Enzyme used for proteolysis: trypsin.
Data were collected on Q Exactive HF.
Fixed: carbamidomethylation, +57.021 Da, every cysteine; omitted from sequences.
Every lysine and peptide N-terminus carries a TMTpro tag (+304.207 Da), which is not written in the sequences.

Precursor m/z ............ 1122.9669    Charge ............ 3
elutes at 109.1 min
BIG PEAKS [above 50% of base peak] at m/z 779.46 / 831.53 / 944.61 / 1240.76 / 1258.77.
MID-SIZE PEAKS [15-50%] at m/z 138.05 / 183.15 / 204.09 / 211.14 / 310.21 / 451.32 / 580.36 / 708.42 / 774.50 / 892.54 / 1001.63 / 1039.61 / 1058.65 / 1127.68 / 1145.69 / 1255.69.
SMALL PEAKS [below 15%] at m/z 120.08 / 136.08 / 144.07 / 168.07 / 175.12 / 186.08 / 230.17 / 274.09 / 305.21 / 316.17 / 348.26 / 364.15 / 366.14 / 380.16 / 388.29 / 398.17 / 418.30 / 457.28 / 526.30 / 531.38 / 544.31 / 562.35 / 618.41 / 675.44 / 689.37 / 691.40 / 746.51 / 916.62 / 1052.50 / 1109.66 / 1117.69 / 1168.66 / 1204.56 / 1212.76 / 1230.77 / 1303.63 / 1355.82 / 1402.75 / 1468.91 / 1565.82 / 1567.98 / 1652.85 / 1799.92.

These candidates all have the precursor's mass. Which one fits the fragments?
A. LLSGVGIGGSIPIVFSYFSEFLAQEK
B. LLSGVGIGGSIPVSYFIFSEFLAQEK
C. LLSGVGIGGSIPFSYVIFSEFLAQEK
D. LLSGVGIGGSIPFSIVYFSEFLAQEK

LLSGVGIGGSIPIVFSYFSEFLAQEK, candidate A.

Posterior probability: 99%
Peak identities: b11 1258.77, y4 779.46, b11-H2O 1240.76, b6 831.53, b7 944.61, b10 1145.69, y1 451.32, b10-H2O 1127.68, y3 708.42, y2 580.36, b5 774.50, y5 892.54, y6 1039.61, internal PIV 310.21, internal IP 211.14, y8 1255.69, internal IP-CO 183.15, b8 1001.63, b9 1058.65, b13 1468.91, b14 1567.98, b1 418.30, b4 675.44, a11 1230.77, b2 531.38, y9 1402.75, y3-NH3 691.40, y7 1168.66, b3 618.41, internal PIVF 457.28, imm F 120.08, imm Y 136.08, tag ion 305.21, internal PIVFS 544.31, y10 1565.82, a5 746.51, internal FSE 364.15, internal FSY-H2O 380.16, a7 916.62, y11 1652.85, b12 1355.82, y2-H2O 562.35, y12 1799.92, a10 1117.69, internal FSY 398.17